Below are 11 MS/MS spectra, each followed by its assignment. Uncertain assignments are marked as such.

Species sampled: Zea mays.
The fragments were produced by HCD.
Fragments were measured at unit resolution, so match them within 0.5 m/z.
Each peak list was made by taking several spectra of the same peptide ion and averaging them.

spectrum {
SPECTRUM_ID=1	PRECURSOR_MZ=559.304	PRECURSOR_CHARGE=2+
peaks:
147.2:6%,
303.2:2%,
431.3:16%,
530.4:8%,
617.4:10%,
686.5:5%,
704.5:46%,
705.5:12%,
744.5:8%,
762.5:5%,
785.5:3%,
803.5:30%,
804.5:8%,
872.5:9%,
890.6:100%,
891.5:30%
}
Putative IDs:
1) NLSVSSVFHK: 99%
Peak annotations:
mz,ion
890.6,y8
704.5,y6
803.5,y7
891.5,y8 isotope
431.3,y3
705.5,y6 isotope
617.4,y5
872.5,y8-H2O
804.5,y7 isotope
530.4,y4
147.2,y1
686.5,y6-H2O
785.5,y7-H2O

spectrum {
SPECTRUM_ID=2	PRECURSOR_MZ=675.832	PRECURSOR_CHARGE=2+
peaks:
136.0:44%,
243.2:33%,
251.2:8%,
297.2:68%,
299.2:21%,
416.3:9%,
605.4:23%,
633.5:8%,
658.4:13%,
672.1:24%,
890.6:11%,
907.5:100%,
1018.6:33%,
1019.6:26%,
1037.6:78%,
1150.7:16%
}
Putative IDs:
1) NSIEMTASELQK: 60%
Peak annotations:
mz,ion
907.5,y8
297.2,b3-H2O
658.4,b6-H2O or y6-NH3
890.6,y8-NH3
416.3,a4

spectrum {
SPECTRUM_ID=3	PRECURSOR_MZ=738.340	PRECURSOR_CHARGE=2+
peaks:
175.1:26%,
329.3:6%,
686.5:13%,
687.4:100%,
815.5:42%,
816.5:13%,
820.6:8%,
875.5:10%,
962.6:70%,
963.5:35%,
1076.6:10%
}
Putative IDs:
1) MGPDLFQPDNWR: 90%
Peak annotations:
mz,ion
687.4,y5
962.6,y7
815.5,y6
963.5,y7 isotope
175.1,y1
816.5,y6 isotope

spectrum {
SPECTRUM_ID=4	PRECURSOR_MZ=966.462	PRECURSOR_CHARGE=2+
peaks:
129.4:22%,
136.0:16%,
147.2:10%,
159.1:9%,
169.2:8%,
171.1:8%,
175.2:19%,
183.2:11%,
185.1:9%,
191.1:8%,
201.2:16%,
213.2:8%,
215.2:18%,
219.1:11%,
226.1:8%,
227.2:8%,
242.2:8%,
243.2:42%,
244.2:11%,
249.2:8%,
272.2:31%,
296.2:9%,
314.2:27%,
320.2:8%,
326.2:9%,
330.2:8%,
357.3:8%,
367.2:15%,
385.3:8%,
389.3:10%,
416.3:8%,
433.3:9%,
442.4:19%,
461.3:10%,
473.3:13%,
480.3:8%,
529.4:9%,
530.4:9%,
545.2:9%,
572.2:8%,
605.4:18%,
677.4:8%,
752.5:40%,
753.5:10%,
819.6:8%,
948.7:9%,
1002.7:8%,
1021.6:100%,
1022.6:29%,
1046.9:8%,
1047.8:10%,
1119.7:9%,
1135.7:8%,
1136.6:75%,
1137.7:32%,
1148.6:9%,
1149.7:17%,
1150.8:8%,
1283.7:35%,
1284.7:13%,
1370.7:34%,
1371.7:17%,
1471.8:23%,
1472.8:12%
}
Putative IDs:
1) LEAFTSFN[Deamidated]GPDFYGLPR: 99%
Peak annotations:
mz,ion
1021.6,y9
1136.6,y10
243.2,b2
752.5,y6
1283.7,y11
1370.7,y12
1137.7,y10 isotope
272.2,y2
1022.6,y9 isotope
314.2,b3
1471.8,y13
175.2,y1
442.4,y4
605.4,y5
215.2,a2
1371.7,y12 isotope
136.0,immonium Y
367.2,y3-H2O
1284.7,y11 isotope
753.5,y6 isotope
461.3,b4
1119.7,y10-NH3
433.3,a4
296.2,b3-H2O
385.3,y3
226.1,b2-NH3

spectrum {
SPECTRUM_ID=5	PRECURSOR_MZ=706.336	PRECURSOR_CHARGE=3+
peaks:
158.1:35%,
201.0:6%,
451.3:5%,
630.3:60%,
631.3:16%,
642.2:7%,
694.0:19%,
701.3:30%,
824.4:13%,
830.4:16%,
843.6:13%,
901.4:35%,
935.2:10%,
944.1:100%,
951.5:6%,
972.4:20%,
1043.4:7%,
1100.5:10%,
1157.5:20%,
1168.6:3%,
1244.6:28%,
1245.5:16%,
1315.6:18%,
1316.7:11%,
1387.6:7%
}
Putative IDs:
1) MVSGGGGGGAAASGGAAAEAPKEEK: 99%
Peak annotations:
mz,ion
944.1,y23 2+
630.3,y5
901.4,y8
701.3,y6
1244.6,y13
1157.5,y12
972.4,y9
694.0,y15 2+
1315.6,y14
1245.5,y13 isotope
631.3,y5 isotope
830.4,y7
843.6,y20 2+
1316.7,y14 isotope
1100.5,y11
935.2,y23-H2O 2+
642.2,b9-H2O
1043.4,y10
451.3,y8 2+

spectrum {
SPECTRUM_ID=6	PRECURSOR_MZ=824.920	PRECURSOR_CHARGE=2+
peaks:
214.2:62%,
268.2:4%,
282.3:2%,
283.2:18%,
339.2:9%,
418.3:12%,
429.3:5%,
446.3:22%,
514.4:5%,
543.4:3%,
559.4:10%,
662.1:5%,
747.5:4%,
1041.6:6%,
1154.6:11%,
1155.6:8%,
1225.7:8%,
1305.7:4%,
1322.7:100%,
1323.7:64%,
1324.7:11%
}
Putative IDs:
1) NVIPANYIPDVDYR: 90%
Peak annotations:
mz,ion
1322.7,y11
1323.7,y11 isotope
214.2,b2
1154.6,y9
1225.7,y10
1155.6,y9 isotope
662.1,y11 2+
747.5,y6-NH3
1305.7,y11-NH3

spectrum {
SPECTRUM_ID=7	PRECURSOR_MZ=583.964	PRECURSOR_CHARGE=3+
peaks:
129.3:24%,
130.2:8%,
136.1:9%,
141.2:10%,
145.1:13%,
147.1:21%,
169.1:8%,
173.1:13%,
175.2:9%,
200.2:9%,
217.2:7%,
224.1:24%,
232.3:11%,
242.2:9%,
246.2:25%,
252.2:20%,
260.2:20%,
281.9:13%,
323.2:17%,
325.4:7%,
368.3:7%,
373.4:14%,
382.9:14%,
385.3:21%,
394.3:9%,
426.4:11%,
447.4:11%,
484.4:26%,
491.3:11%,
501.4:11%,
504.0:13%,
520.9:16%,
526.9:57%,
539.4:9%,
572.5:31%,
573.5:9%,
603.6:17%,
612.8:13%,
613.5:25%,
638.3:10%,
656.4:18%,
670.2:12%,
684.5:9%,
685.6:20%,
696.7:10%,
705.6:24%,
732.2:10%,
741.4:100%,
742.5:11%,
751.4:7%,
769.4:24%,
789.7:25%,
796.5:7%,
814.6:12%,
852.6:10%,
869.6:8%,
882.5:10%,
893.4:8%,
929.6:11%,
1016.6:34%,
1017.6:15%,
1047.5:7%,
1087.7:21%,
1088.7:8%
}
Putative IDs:
1) N[Deamidated]GPAANHASDELAQILK: 90%
2) NGPAAN[Deamidated]HASDELAQILK: 10%
Too few site-determining ions to place the modification firmly.
Peak annotations (top candidate):
mz,ion
741.4,y14 2+
526.9,y15 3+
1016.6,y9
572.5,y5
484.4,y4-NH3
789.7,y15 2+
705.6,y13 2+
1087.7,y10
147.1,y1
685.6,y6
260.2,y2
252.2,b3-H2O
323.2,b4-H2O
1017.6,y9 isotope
373.4,y3
173.1,b2
145.1,a2
612.8,y11 2+
670.2,y12 2+
814.6,y7
929.6,y8
501.4,y4
573.5,y5 isotope
394.3,b5-H2O
242.2,y2-H2O or a3
1088.7,y10 isotope
796.5,y7-H2O
1047.5,b11-H2O

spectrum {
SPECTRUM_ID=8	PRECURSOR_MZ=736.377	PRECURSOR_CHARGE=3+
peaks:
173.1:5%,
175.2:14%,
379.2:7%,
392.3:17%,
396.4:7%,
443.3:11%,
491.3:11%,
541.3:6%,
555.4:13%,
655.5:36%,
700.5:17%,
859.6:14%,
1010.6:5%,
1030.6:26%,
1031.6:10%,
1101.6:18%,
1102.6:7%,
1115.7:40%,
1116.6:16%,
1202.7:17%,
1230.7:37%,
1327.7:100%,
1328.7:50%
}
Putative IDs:
1) LLVYDYLPN[Deamidated]GSLSAMLHGSR: 90%
Peak annotations:
mz,ion
1327.7,y13
1328.7,y13 isotope
1115.7,y11
1230.7,y12
700.5,y6
1116.6,y11 isotope
175.2,y1
443.3,y13 3+

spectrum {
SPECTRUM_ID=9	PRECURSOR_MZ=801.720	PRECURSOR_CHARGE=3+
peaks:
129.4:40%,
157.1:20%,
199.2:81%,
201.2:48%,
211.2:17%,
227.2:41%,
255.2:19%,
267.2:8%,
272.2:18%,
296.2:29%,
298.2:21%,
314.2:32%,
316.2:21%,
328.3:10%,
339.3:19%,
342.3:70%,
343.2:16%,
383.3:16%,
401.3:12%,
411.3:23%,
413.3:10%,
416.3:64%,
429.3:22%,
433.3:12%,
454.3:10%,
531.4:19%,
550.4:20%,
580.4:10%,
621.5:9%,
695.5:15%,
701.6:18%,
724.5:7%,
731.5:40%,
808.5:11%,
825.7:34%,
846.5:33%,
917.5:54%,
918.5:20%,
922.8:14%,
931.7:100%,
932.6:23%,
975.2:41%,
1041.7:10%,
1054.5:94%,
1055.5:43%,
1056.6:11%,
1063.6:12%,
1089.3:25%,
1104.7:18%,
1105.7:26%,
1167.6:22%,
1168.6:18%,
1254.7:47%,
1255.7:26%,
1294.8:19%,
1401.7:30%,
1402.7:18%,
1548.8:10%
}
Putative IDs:
1) LLDLSPDTFFSIHADAEDGSPR: 99%
Peak annotations:
mz,ion
931.7,y17 2+
1054.5,y10
199.2,a2
342.3,b3
416.3,y4
917.5,y9
1254.7,y12
1055.5,y10 isotope
975.2,y18 2+
227.2,b2
731.5,y7
825.7,y15 2+
846.5,y8
314.2,a3
1401.7,y13
1255.7,y12 isotope
1089.3,y20 2+
1167.6,y11
157.1,y1-H2O
918.5,y9 isotope
531.4,y5
255.2,y2-NH3
1402.7,y13 isotope
272.2,y2
701.6,y13 2+
1168.6,y11 isotope
1548.8,y14
621.5,y17 3+ or b6-H2O

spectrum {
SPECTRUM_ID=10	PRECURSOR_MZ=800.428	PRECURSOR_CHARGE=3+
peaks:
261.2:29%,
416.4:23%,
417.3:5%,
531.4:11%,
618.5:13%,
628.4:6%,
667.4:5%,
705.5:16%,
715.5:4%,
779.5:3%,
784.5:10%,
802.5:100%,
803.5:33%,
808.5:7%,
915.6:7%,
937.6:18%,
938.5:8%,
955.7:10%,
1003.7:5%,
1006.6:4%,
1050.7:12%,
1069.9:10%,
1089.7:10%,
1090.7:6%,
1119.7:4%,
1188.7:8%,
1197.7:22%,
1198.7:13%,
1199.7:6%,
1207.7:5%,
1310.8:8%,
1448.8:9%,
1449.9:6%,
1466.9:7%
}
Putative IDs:
1) LFLDISEHLELSSLPSSN[Deamidated]GVLK: 90%
Peak annotations:
mz,ion
802.5,y8
803.5,y8 isotope
261.2,b2
416.4,y4
1197.7,b10
937.6,b8-H2O
705.5,y7
618.5,y6
1198.7,b10 isotope
1050.7,b9-H2O
531.4,y5
784.5,y8-H2O
955.7,b8
1089.7,y11
938.5,b8-H2O isotope
1310.8,b11
1466.9,b13-H2O
915.6,y9
1090.7,y11 isotope
417.3,y4 isotope

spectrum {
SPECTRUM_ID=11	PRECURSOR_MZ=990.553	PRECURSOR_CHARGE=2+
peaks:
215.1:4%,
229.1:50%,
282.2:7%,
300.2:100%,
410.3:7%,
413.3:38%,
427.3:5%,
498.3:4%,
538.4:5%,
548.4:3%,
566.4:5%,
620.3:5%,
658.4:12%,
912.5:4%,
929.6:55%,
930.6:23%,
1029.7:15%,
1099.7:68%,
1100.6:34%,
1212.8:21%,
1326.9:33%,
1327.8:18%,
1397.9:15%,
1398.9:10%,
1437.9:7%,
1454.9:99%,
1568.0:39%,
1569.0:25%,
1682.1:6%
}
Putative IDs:
1) NNALIGANIAVALSNLQQR: 99%
Peak annotations:
mz,ion
300.2,b3
1454.9,y14
1099.7,y10
929.6,y8
229.1,b2
1568.0,y15
413.3,b4
1100.6,y10 isotope
1326.9,y12
1569.0,y15 isotope
930.6,y8 isotope
1212.8,y11
1327.8,y12 isotope
1397.9,y13
658.4,y5
1398.9,y13 isotope
1437.9,y14-NH3
282.2,b3-H2O
566.4,b6-NH3
912.5,y8-NH3
498.3,a5